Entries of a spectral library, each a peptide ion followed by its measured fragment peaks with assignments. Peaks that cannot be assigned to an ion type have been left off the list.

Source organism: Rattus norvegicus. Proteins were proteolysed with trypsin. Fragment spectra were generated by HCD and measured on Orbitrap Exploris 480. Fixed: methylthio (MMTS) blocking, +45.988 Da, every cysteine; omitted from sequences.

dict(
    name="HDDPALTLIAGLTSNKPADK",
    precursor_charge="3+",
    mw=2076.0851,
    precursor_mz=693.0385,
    msms=[
    (110.071, 36, "immonium H"),
    (129.102, 29, "y_1-18"),
    (147.113, 42, "y_1"),
    (253.092, 18, "b_2"),
    (366.670, 34, "b_7-18(2+)"),
    (375.675, 24, "b_7(2+)"),
    (423.211, 59, "b_8-18(2+)"),
    (430.230, 38, "y_4"),
    (432.217, 30, "b_8(2+)"),
    (488.760, 27, "b_9(2+)"),
    (515.777, 20, "y_10(2+)"),
    (551.294, 20, "y_11(2+)"),
    (649.294, 25, "b_6"),
    (732.329, 49, "b_7-18"),
    (750.342, 47, "b_7"),
    (845.412, 19, "b_8-18"),
    (860.452, 56, "y_8"),
    (863.427, 100, "b_8"),
    (976.520, 30, "b_9"),
    (1030.555, 73, "y_10"),
    (1104.557, 23, "b_11"),
    (1214.662, 30, "y_12")
]
)
Reliability: 0.99

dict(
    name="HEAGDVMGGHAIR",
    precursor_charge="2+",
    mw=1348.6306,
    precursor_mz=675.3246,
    msms=[
    (110.071, 73, "immonium H"),
    (175.119, 10, "y_1"),
    (239.114, 25, "a_2"),
    (249.098, 16, "b_2-18"),
    (267.109, 75, "b_2"),
    (288.203, 2, "y_2"),
    (320.135, 14, "b_3-18"),
    (338.147, 7, "b_3"),
    (359.239, 2, "y_3"),
    (395.165, 3, "b_4"),
    (492.179, 2, "b_5-18"),
    (496.203, 2, "b_10(2+)"),
    (496.296, 1, "y_4"),
    (506.752, 2, "y_10(2+)"),
    (510.193, 13, "b_5"),
    (531.722, 3, "b_11(2+)"),
    (542.273, 1, "y_11(2+)"),
    (553.318, 3, "y_5"),
    (581.269, 3, "a_6"),
    (591.248, 2, "b_6-18"),
    (597.784, 4, "y_12-18(2+)"),
    (606.792, 6, "y_12(2+)"),
    (609.265, 7, "b_6"),
    (610.347, 12, "y_6"),
    (666.318, 13, "precursor-18(2+)"),
    (740.301, 3, "b_7"),
    (741.383, 18, "y_7"),
    (797.318, 1, "b_8"),
    (840.449, 21, "y_8"),
    (854.346, 1, "b_9"),
    (955.488, 5, "y_9"),
    (995.484, 1, "y_10-17"),
    (1012.501, 27, "y_10"),
    (1062.429, 2, "b_11"),
    (1066.509, 4, "y_11-17"),
    (1083.536, 100, "y_11"),
    (1147.536, 2, "a_12"),
    (1175.525, 2, "b_12"),
    (1194.567, 3, "y_12-18"),
    (1212.578, 40, "y_12")
]
)
Reliability: 0.99

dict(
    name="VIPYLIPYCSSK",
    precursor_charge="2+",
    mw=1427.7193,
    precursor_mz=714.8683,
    msms=[
    (129.102, 39, "y_1-18"),
    (130.087, 13, "y_1-17"),
    (136.076, 53, "immonium Y"),
    (147.113, 37, "y_1"),
    (185.165, 47, "a_2"),
    (213.160, 25, "b_2"),
    (608.790, 17, "y_10(2+)"),
    (730.289, 100, "y_6"),
    (843.372, 28, "y_7"),
    (956.453, 33, "y_8"),
    (1119.535, 21, "y_9"),
    (1216.574, 17, "y_10")
]
)
Reliability: 0.99